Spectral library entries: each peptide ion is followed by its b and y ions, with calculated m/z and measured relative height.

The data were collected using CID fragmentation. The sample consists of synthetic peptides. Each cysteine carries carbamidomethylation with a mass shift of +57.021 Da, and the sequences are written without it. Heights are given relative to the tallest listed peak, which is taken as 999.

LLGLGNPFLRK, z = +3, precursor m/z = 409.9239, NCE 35
227.175, 190 <b2>
330.713, 10 <y5++>
472.787, 20 <y8++>
501.298, 999 <y9++>
557.840, 110 <y10++>

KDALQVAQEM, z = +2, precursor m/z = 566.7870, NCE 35
244.129, 50 <b2>
279.101, 260 <y2>
315.166, 30 <b3>
363.711, 20 <b7++>
407.159, 210 <y3>
427.740, 60 <b8++>
428.250, 380 <b4>
478.197, 629 <y4>
492.261, 629 <b9++>
556.309, 519 <b5>
577.265, 300 <y5>
655.377, 999 <b6>
705.324, 220 <y6>
726.414, 470 <b7>
818.408, 50 <y7>
854.473, 749 <b8>
889.445, 40 <y8>
983.516, 340 <b9>
1004.472, 30 <y9>

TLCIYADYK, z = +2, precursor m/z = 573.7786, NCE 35
215.139, 180 <b2>
310.176, 140 <y2>
375.170, 90 <b3>
425.203, 50 <y3>
466.713, 490 <y7++>
488.254, 70 <b4>
496.240, 90 <y4>
523.255, 30 <y8++>
651.317, 30 <b5>
659.304, 310 <y5>
722.354, 20 <b6>
772.388, 300 <y6>
837.381, 90 <b7>
932.418, 999 <y7>
1000.444, 10 <b8>

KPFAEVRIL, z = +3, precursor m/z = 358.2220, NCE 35
132.102, 120 <y1>
201.147, 30 <y3++>
222.634, 50 <b4++>
226.155, 819 <b2>
245.186, 80 <y2>
250.681, 999 <y4++>
287.155, 500 <b5++>
315.203, 60 <y5++>
336.689, 260 <b6++>
350.721, 310 <y6++>
373.223, 100 <b3>
401.287, 689 <y3>
414.740, 789 <b7++>
424.255, 929 <y7++>
444.261, 280 <b4>
471.282, 599 <b8++>
472.782, 80 <y8++>
500.355, 919 <y4>
573.303, 400 <b5>
629.398, 120 <y5>

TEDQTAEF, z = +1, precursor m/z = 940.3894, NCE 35
346.124, 30 <b3>
467.214, 20 <y4>
474.183, 80 <b4>
575.231, 200 <b5>
595.272, 50 <y5>
646.268, 360 <b6>
710.299, 110 <y6>
775.310, 999 <b7>

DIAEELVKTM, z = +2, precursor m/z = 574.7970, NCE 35
229.118, 40 <b2>
251.106, 539 <y2>
300.155, 30 <b3>
360.702, 40 <y6++>
379.201, 380 <y3>
429.198, 40 <b4>
449.748, 50 <b8++>
460.742, 30 <y8++>
478.269, 130 <y4>
500.271, 110 <b9++>
558.241, 50 <b5>
591.353, 50 <y5>
671.325, 170 <b6>
720.396, 70 <y6>
770.393, 999 <b7>
849.439, 50 <y7>
898.488, 599 <b8>
920.476, 130 <y8>
999.536, 290 <b9>

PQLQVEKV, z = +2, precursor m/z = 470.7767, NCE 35
226.119, 632 <b2>
246.181, 347 <y2>
339.203, 245 <b3>
358.221, 82 <y6++>
375.224, 245 <y3>
412.237, 469 <b7++>
422.250, 122 <y7++>
566.330, 510 <b5>
602.351, 184 <y5>
695.372, 999 <b6>
715.435, 856 <y6>
823.467, 326 <b7>
843.493, 102 <y7>

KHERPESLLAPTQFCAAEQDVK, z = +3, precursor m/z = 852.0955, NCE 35
246.181, 30 <y2>
309.658, 20 <y5++>
361.208, 30 <y3>
389.204, 20 <b6++>
395.204, 10 <b3>
432.720, 10 <b7++>
460.711, 10 <y8++>
489.267, 90 <y4>
534.245, 30 <y9++>
545.804, 250 <b9++>
551.305, 30 <b4>
581.322, 939 <b10++>
598.274, 40 <y10++>
618.309, 80 <y5>
629.849, 50 <b11++>
648.358, 30 <b5>
680.373, 110 <b12++>
689.346, 230 <y6>
697.324, 999 <y12++>
732.843, 270 <y13++>
744.402, 310 <b13++>
760.384, 180 <y7>
777.400, 140 <b6>
789.385, 80 <y14++>
817.936, 430 <b14++>
845.927, 20 <y15++>
864.432, 30 <b7>
889.443, 40 <y16++>
897.951, 90 <b15++>
920.414, 260 <y8>
933.470, 140 <b16++>
953.964, 10 <y17++>
968.989, 150 <b17++>
977.516, 80 <b8>
1002.491, 50 <y18++>
1033.510, 200 <b18++>
1067.483, 310 <y9>
1080.541, 70 <y19++>
1090.600, 170 <b9>
1097.539, 90 <b19++>
1145.063, 80 <y20++>
1155.053, 509 <b20++>
1161.637, 659 <b10>
1195.541, 100 <y10>
1204.587, 230 <b21++>
1213.592, 240 <y21++>
1296.589, 50 <y11>
1359.738, 10 <b12>
1393.642, 420 <y12>
1464.679, 60 <y13>
1487.797, 10 <b13>